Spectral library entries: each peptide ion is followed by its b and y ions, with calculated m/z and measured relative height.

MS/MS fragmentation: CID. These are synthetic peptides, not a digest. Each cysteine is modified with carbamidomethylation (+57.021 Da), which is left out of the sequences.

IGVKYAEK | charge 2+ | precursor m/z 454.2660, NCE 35
147.113;120 [y1]
171.113;70 [b2]
270.181;30 [b3]
276.155;30 [y2]
319.679;50 [y5^2]
347.193;50 [y3]
369.213;280 [y6^2]
381.213;30 [b7^2]
398.276;1000 [b4]
510.256;320 [y4]
561.340;60 [b5]
632.377;70 [b6]
638.351;320 [y5]
737.419;170 [y6]
761.419;390 [b7]
794.441;330 [y7]

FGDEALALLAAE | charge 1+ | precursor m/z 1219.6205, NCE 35
520.204;10 [b5]
587.340;20 [y6]
633.288;20 [b6]
700.424;20 [y7]
704.325;80 [b7]
771.461;30 [y8]
817.409;250 [b8]
900.504;30 [y9]
930.493;480 [b9]
1001.530;940 [b10]
1072.552;1000 [y11]

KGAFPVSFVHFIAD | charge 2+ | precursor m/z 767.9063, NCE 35
404.229;60 [b4]
465.234;20 [y4]
535.793;480 [b10^2]
600.350;60 [b6]
602.293;70 [y5]
609.327;1000 [b11^2]
665.869;880 [b12^2]
687.382;60 [b7]
701.362;930 [y6]
834.451;30 [b8]
848.430;10 [y7]
933.519;200 [b9]
935.462;30 [y8]
1070.578;150 [b10]
1131.583;100 [y10]
1217.647;40 [b11]
1406.710;20 [y13]

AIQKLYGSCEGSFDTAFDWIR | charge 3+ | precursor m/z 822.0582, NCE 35
288.203;70 [y2]
295.158;20 [y4^2]
313.187;50 [b3]
359.218;40 [b6^2]
368.692;40 [y5^2]
387.729;20 [b7^2]
431.245;20 [b8^2]
441.282;60 [b4]
454.735;40 [y7^2]
474.282;170 [y3]
511.260;50 [b9^2]
512.248;50 [y8^2]
554.366;160 [b5]
575.782;100 [b10^2]
585.783;80 [y9^2]
589.309;400 [y4]
604.292;110 [b11^2]
629.299;170 [y10^2]
647.808;250 [b12^2]
657.809;140 [y11^2]
717.429;520 [b6]
721.343;260 [b13^2]
722.331;180 [y12^2]
736.378;1000 [y5]
774.451;270 [b7]
778.856;420 [b14^2]
802.346;210 [y13^2]
807.415;620 [y6]
845.862;70 [y14^2]
861.483;130 [b8]
864.898;700 [b16^2]
874.373;420 [y15^2]
908.462;420 [y7]
938.433;330 [b17^2]
955.904;140 [y16^2]
995.946;190 [b18^2]
1012.446;90 [y17^2]
1021.514;80 [b9]
1023.489;540 [y8]
1076.494;50 [y18^2]
1088.986;130 [b19^2]
1140.523;140 [y19^2]
1145.528;200 [b20^2]
1150.556;180 [b10]
1170.558;240 [y9]
1197.065;40 [y20^2]
1207.578;100 [b11]
1257.590;60 [y10]
1294.610;170 [b12]
1314.611;100 [y11]
1441.678;30 [b13]
1443.654;30 [y12]

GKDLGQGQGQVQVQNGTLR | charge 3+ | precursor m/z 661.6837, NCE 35
288.203;67 [y2]
328.672;17 [b7^2]
344.690;50 [y6^2]
389.251;167 [y3]
394.225;67 [y7^2]
414.235;117 [b4]
421.212;33 [b9^2]
446.272;333 [y4]
458.254;150 [y8^2]
471.256;100 [b5]
485.241;117 [b10^2]
507.788;167 [y9^2]
534.775;233 [b11^2]
560.315;483 [y5]
571.817;100 [y10^2]
598.805;367 [b12^2]
599.315;483 [b6]
600.328;267 [y11^2]
648.339;750 [b13^2]
656.336;67 [b7]
688.374;1000 [y6]
692.868;367 [y13^2]
712.368;283 [b14^2]
756.898;117 [y14^2]
769.390;183 [b15^2]
784.395;283 [b8]
785.408;283 [y15^2]
787.442;733 [y7]
797.900;117 [b16^2]
841.416;133 [b9]
848.424;67 [b17^2]
899.464;117 [y17^2]
904.966;67 [b18^2]
915.501;667 [y8]
969.475;200 [b10]
1014.569;150 [y9]
1068.543;217 [b11]
1196.602;83 [b12]
1295.670;50 [b13]

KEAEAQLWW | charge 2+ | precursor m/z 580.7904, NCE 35
205.097;270 [y1]
329.182;20 [b3]
391.176;320 [y2]
458.225;90 [b4]
478.745;190 [b8^2]
504.261;110 [y3]
529.262;110 [b5]
632.319;70 [y4]
657.320;180 [b6]
703.356;60 [y5]
770.404;470 [b7]
832.399;20 [y6]
903.436;20 [y7]
956.484;1000 [b8]

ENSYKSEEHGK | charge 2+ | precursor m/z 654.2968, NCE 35
244.093;167 [b2]
331.125;83 [b3]
341.193;250 [y3]
470.236;250 [y4]
532.754;333 [y9^2]
581.244;667 [b10^2]
589.775;1000 [y10^2]
599.278;167 [y5]
622.283;417 [b5]
686.310;667 [y6]
814.405;333 [y7]
838.358;167 [b7]
967.400;250 [b8]
977.469;83 [y8]
1064.501;250 [y9]
1104.459;167 [b9]

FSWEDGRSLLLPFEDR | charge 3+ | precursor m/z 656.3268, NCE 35
235.108;20 [b2]
290.146;40 [y2]
332.158;390 [y5^2]
388.701;110 [y6^2]
419.188;30 [y3]
445.243;10 [y7^2]
539.751;130 [b9^2]
550.230;20 [b4]
566.257;90 [y4]
596.293;310 [b10^2]
663.310;1000 [y5]
665.257;80 [b5]
701.362;20 [b12^2]
709.375;60 [y12^2]
773.897;90 [y13^2]
774.896;30 [b13^2]
776.394;180 [y6]
839.417;10 [b14^2]
866.936;260 [y14^2]
878.379;40 [b7]
889.478;130 [y7]
910.452;40 [y15^2]
1078.495;50 [b9]
1191.579;120 [b10]
1304.663;110 [b11]

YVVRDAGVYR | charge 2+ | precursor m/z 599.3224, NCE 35
175.119;70 [y1]
263.139;80 [b2]
338.182;50 [y2]
362.207;20 [b3]
418.722;30 [y7^2]
430.735;20 [b8^2]
437.251;20 [y3]
468.257;60 [y8^2]
494.272;70 [y4]
518.309;130 [b4]
565.309;1000 [y5]
633.336;830 [b5]
680.336;250 [y6]
704.373;30 [b6]
761.394;80 [b7]
836.437;10 [y7]
860.462;330 [b8]
935.506;40 [y8]
1023.526;350 [b9]

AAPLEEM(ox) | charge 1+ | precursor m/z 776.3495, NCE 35
424.138;20 [y3]
482.261;50 [b5]
611.304;120 [b6]
634.275;1000 [y5]